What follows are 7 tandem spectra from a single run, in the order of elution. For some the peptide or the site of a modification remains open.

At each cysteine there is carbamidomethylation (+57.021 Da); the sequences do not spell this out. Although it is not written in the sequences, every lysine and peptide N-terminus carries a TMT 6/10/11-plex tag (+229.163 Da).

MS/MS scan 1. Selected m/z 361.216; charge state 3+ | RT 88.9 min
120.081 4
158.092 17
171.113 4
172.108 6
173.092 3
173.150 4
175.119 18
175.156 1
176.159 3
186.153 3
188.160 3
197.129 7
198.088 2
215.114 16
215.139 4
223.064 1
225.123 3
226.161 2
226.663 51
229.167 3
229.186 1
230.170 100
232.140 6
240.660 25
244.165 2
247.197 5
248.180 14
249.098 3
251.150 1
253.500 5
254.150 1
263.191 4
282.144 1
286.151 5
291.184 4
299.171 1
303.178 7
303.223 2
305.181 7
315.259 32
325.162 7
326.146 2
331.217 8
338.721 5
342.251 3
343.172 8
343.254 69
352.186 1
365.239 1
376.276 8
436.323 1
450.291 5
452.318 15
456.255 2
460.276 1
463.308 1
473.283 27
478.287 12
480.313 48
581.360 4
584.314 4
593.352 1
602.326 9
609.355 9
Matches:
#1 LHQ[Deamidated]GLQR (confidence 55%)
#2 LHQELGR (confidence 15%)
Fragment matches (best match): 230.17 is tag ion, 343.25 is b1, 480.31 is b2, 315.26 is a1, 473.28 is y4, 240.66 is b2^2, 175.12 is y1, 158.09 is y1-NH3, 452.32 is a2, 602.33 is y5, 609.36 is b3, 305.18 is b3^2, 303.18 is y2, 286.15 is y2-NH3, 581.36 is a3, 171.11 is int GL, 456.26 is y4-NH3, 299.17 is int GLQ

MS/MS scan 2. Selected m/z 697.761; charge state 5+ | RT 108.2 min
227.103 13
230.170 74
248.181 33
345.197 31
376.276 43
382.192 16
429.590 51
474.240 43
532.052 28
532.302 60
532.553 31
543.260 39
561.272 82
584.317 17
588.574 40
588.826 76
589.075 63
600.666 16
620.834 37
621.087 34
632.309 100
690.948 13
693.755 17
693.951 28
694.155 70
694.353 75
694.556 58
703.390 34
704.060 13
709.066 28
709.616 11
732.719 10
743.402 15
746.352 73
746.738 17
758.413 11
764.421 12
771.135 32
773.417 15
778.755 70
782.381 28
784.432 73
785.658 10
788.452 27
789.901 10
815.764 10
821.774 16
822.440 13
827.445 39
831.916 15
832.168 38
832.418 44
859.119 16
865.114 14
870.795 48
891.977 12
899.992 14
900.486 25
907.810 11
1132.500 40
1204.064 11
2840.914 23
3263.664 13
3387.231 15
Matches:
#1 DESANQEEPEARVPAQSESVRRPWEK picked at isotope +2 (confidence 90%)
Molecular formula: C142[13C]8H238N42[15N]2O51
Calculated monoisotopic mass: 3481.7592 Da
Protein match: Vasodilator-stimulated phosphoprotein (VASP, P50552)
Species: Homo sapiens
Order not shown by the fragments: Q6-E7, P9-E10, A11-V13, P14-E18, S19-R22, P23-E25
Fragment matches: 632.31 is b4, 561.27 is b3, 694.35 is prec-NH3^5 13C2, 230.17 is tag ion, 746.35 is b5, 784.43 is y18^3, 694.16 is prec-NH3^5 13C, 694.56 is prec-NH3^5 13C3, 429.59 is y8^3, 474.24 is b2, 376.28 is y1, 1132.50 is b8, 827.45 is y19^3, 543.26 is b3-H2O, 345.20 is b1, 693.95 is prec-NH3^5, 709.07 is y16^3, 788.45 is y4, 900.49 is y13^2 13C, 693.76 is prec-H2O^5, 743.40 is y10-NH3^2, 899.99 is y13^2

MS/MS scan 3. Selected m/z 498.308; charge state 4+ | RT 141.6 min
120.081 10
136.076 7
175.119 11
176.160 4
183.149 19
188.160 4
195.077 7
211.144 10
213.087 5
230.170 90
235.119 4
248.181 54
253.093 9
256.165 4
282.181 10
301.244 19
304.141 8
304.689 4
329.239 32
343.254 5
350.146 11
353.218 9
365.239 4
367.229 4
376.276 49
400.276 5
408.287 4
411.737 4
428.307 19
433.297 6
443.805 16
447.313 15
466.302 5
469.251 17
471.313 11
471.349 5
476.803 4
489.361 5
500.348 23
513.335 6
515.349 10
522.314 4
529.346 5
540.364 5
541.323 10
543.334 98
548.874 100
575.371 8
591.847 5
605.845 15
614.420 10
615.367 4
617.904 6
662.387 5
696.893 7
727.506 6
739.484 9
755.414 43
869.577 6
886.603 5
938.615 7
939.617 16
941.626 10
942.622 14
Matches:
#1 VVDPDHPLAALVRK picked at isotope +2 (confidence 99%)
Molecular formula: C85[13C]8H156N22[15N]2O23
Calculated monoisotopic mass: 1987.1984 Da
Protein match: Splicing factor, suppressor of white-apricot homolog (SFSWAP, Q12872)
Species: Homo sapiens
Order not shown by the fragments: P4-D5, A10-R13
Fragment matches: 548.87 is y8^2, 543.33 is b3, 230.17 is tag ion, 376.28 is y1, 755.41 is b5, 329.24 is b1, 500.35 is y7^2, 301.24 is a1, 428.31 is b2, 183.15 is int PL-CO, 443.81 is y6^2, 350.15 is int PDH, 211.14 is int PL, 614.42 is y3-NH3, 282.18 is int PLA, 253.09 is int DH, 353.22 is int PLAA, 727.51 is y4-NH3, 869.58 is y6-NH3, 540.36 is y8-NH3^2, 886.60 is y6, 213.09 is int DP, 466.30 is int PLAAL, 256.17 is int LAA, 235.12 is int HP, 408.29 is y5^2

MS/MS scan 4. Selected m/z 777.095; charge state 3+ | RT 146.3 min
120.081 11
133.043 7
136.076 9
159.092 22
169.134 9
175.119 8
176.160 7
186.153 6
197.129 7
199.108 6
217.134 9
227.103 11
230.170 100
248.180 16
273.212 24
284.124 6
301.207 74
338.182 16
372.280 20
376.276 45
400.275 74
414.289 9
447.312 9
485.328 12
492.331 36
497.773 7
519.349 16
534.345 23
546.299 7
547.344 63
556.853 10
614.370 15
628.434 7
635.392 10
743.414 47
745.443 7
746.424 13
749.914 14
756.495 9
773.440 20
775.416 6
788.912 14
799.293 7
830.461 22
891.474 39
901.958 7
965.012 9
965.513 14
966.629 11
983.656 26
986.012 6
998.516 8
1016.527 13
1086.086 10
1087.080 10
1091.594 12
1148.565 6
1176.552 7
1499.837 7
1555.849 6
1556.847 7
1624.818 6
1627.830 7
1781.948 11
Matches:
#1 AVFPEGPCEEPLQLRK picked at isotope +1 (confidence 99%)
Molecular formula: C99[13C]8H172N24[15N]2O29S
Calculated monoisotopic mass: 2327.2713 Da
Protein match: Arf-GAP with Rho-GAP domain, ANK repeat and PH domain-containing protein 1 (ARAP1, Q96P48)
Species: Homo sapiens
Order not shown by the fragments: P4-E5, P7-E9, P11-R15
Fragment matches: 230.17 is tag ion, 301.21 is b1, 400.28 is b2, 547.34 is b3, 376.28 is y1, 891.47 is y13^2, 492.33 is y6^2, 983.66 is y6, 273.21 is a1, 830.46 is b6, 372.28 is a2, 773.44 is b5, 519.35 is a3, 749.91 is y10^2, 965.51 is y14^2 13C, 966.63 is y6-NH3, 227.10 is int PE, 1781.95 is y13, 120.08 is F immonium, 556.85 is y7^2, 756.50 is y4-NH3, 965.01 is y14^2, 1556.85 is y11 13C, 133.04 is C(cam) immonium, 745.44 is a5, 628.43 is y3-NH3, 1555.85 is y11, 284.12 is int PEG, 199.11 is int PE-CO

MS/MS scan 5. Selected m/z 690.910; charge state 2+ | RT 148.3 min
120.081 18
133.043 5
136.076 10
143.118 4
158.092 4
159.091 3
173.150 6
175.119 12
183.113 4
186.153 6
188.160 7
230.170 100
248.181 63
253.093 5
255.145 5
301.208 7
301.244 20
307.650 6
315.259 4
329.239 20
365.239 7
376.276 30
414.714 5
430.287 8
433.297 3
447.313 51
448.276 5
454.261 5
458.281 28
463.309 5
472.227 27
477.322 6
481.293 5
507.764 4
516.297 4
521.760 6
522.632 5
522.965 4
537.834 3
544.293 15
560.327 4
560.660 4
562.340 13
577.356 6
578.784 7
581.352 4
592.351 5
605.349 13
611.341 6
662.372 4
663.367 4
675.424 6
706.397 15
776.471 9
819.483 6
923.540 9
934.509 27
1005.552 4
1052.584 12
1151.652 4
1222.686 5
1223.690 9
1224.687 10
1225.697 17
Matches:
#1 VEFTIDAK (confidence 99%)
Molecular formula: C58[13C]8H107N11[15N]2O18
Calculated monoisotopic mass: 1379.8066 Da
Protein match: Filamin-A (FLNA, P21333)
Species: Homo sapiens
Order not shown by the fragments: none
Fragment matches: 230.17 is tag ion, 447.31 is y2, 376.28 is y1, 458.28 is b2, 934.51 is b6, 301.24 is a1, 329.24 is b1, 120.08 is F immonium, 706.40 is b4, 605.35 is b3, 562.34 is y3, 1052.58 is y7, 776.47 is y5, 923.54 is y6, 430.29 is a2, 577.36 is a3, 675.42 is y4, 819.48 is b5, 1005.55 is b7

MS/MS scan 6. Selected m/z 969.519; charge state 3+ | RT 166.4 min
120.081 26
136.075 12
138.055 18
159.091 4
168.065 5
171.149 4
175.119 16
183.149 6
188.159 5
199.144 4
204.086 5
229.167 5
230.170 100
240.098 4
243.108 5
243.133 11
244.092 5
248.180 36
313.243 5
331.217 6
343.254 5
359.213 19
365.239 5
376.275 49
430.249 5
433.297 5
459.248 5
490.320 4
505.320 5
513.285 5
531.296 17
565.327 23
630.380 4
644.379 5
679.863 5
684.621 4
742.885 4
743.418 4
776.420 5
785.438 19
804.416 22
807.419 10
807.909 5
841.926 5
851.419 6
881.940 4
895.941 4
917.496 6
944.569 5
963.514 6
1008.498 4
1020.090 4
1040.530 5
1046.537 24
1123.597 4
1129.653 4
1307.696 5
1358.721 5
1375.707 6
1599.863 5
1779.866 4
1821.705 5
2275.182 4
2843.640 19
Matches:
#1 EATLCLEFLLQNDANPSIRDK picked at isotope +1 (confidence 98%)
Molecular formula: C121[13C]8H211N31[15N]2O40S
Calculated monoisotopic mass: 2904.5421 Da
Protein match: Serine/threonine-protein phosphatase 6 regulatory ankyrin repeat subunit B (ANKRD44, Q8N8A2)
Species: Homo sapiens
Order not shown by the fragments: F8-L9, L10-Q11, N12-D13, A14-N15, P16-D20
Fragment matches: 230.17 is tag ion, 376.28 is y1, 120.08 is F immonium, 1046.54 is b7, 565.33 is y8^2, 804.42 is b5, 359.21 is b1, 531.30 is b3, 917.50 is b6, 963.51 is prec-NH3^3, 331.22 is a1, 1599.86 is y12, 430.25 is b2, 1358.72 is y10, 776.42 is a5, 513.29 is b3-H2O, 944.57 is y6, 679.86 is y10^2, 644.38 is b4, 1129.65 is y8, 630.38 is y3-NH3

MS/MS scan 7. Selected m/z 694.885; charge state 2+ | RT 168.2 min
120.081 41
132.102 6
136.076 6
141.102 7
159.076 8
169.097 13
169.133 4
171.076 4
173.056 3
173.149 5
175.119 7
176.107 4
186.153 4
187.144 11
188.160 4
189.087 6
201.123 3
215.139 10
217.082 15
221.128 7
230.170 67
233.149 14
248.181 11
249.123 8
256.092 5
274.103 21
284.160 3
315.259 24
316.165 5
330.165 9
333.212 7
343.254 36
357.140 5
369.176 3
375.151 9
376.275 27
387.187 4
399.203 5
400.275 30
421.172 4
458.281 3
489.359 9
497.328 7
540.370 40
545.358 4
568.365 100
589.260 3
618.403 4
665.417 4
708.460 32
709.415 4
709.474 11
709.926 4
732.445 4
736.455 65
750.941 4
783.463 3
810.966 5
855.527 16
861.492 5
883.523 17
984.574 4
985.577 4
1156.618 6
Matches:
#1 IGPAPAFTGDTI (confidence 99%)
Molecular formula: C61[13C]4H102N13[15N]O19
Calculated monoisotopic mass: 1387.7550 Da
Protein match: Fibulin-2 (FBLN2, P98095)
Species: Homo sapiens
Order not shown by the fragments: G9-D10
Fragment matches: 568.37 is b4, 230.17 is tag ion, 736.46 is b6, 120.08 is F immonium, 540.37 is a4, 343.25 is b1, 708.46 is a6, 400.28 is b2, 315.26 is a1, 274.10 is int TGD, 883.52 is b7, 855.53 is a7, 217.08 is int DT, 233.15 is y2, 169.10 is int PA, 215.14 is y2-H2O, 375.15 is int TGDT, 330.17 is y3-H2O, 249.12 is int FT, 159.08 is int TG, 141.10 is int PA-CO, 221.13 is int FT-CO, 497.33 is b3, 1156.62 is b10, 189.09 is int DT-CO, 132.10 is y1, 256.09 is int TGD-H2O, 316.17 is int PAF, 665.42 is b5, 985.58 is b8 13C, 984.57 is b8, 421.17 is int FTGD, 387.19 is y4-H2O, 173.06 is int GD, 589.26 is int PAFTGD

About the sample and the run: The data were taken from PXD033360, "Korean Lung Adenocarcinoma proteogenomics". Species: Homo sapiens. Recorded for this sample: material: lung tissue; clinical group: never-smoker lung adenocarcinoma without EGFR or ALK alteration; extract: tryptic peptides, high-pH reversed-phase fraction, global proteome; fraction: 21. Digestion enzyme: trypsin. Which instrument and fragmentation? Q Exactive and HCD.